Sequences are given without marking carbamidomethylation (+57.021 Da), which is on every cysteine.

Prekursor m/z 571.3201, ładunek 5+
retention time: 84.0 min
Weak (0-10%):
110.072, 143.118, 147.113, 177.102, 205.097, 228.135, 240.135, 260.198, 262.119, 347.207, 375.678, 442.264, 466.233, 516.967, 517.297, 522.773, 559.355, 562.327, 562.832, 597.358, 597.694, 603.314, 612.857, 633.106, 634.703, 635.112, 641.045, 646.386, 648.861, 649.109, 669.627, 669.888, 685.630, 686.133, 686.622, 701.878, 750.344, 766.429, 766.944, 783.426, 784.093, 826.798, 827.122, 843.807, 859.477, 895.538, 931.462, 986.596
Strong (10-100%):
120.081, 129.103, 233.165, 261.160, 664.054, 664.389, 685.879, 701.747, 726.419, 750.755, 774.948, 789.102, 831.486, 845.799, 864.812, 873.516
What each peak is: {"imm. F": 120.081, "a2": 233.165, "y14(2+)": 774.948, "y1-H2O": 129.103, "y21(3+)": 789.102, "y19(3+)": 701.747, "y18(3+) iso1": 664.389, "b2": 261.160, "y24(3+)": 864.812, "y18(3+)": 664.054, "y15(2+)": 831.486, "y20(3+)": 750.755, "y23(3+)": 845.799, "y13(2+)": 726.419, "y8": 873.516, "y14(3+) iso1": 517.297, "y9": 986.596, "y6": 646.386, "y14-NH3(2+)": 766.429, "y14(3+)": 516.967, "y16(3+) iso1": 597.694, "int(LAEK)": 442.264, "int(FG-CO)": 177.102, "y1": 147.113, "b7": 750.344, "y5": 559.355, "b6": 603.314, "int(FG)": 205.097, "y16(3+)": 597.358, "imm. H": 110.072, "y2": 260.198, "int(NL)": 228.135, "y11(2+)": 612.857, "y22(3+)": 826.798, "y16(2+)": 895.538, "int(FGG)": 262.119, "y10(2+)": 562.327}
Possible sequences:
- IFGGLDM(+15.99)LAEKLPNLTHLNLSGNKLK | 0.99
Modifications: oxidation on M7
Elemental formula: C128H214N34O37S
Calculated mass: 2851.5630 Da
Precursor error: +0.4 ppm
Explained intensity: 80%
Protein match: Acidic leucine-rich nuclear phosphoprotein 32 family member B (ANP32B, Q92688)
Position in protein: 76-101
Measured neutral mass: 2851.564 Da

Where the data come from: The sample is from Homo sapiens. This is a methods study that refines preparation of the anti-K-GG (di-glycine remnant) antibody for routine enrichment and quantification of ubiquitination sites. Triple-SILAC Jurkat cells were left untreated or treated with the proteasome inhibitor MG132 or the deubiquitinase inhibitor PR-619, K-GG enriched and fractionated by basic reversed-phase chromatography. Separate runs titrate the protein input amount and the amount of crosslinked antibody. Sample conditions: strain: Jurkat; extract: K-GG peptide immunoprecipitation; method: SILAC triple labelling (light/medium/heavy), basic reversed-phase fractionation; fraction: basic reversed-phase fraction 7. Cleavage enzyme: trypsin. Fragmentation mode: HCD.